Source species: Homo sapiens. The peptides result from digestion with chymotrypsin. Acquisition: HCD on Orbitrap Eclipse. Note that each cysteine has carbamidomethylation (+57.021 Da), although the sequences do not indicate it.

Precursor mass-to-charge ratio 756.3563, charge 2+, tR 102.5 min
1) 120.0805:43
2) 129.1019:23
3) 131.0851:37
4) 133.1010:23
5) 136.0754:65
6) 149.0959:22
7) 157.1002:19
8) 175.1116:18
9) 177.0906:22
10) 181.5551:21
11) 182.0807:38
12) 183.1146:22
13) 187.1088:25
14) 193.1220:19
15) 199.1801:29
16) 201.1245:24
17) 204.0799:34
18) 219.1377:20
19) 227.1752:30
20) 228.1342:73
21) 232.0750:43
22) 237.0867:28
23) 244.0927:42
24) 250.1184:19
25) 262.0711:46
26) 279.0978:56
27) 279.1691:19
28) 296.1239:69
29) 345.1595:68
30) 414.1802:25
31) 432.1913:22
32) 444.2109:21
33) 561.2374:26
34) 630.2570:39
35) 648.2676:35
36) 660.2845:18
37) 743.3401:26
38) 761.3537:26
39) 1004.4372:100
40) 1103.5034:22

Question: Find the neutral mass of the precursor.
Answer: Computed: 1510.698 Da. Method: (m/z − 1.00728) × 2.

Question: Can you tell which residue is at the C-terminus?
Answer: It is tyrosine (Y).

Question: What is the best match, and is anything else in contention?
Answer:
* CALSESLQDVLNY	confident

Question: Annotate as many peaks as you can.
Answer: y(1) at 182.0807; y(2) at 296.1239; b(2) at 232.0750; b(3) at 345.1595; b(4) at 432.1913; b(5) at 561.2374; b(6) at 648.2676; b(7) at 761.3537; b(9) at 1004.4372; b(10) at 1103.5034; y(2)-NH3 at 279.0978; b(4)-H2O at 414.1802; b(6)-H2O at 630.2570; b(7)-H2O at 743.3401; a(2) at 204.0799; int(LS-H2O) at 183.1146; int(LS) at 201.1245; int(LN) at 228.1342; int(QD) at 244.0927; int(SLQD) at 444.2109; imm Y at 136.0754

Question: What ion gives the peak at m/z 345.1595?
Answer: Ion b(3) is the peak at m/z 345.1595: the first 3 residues (CAL), charge 1+.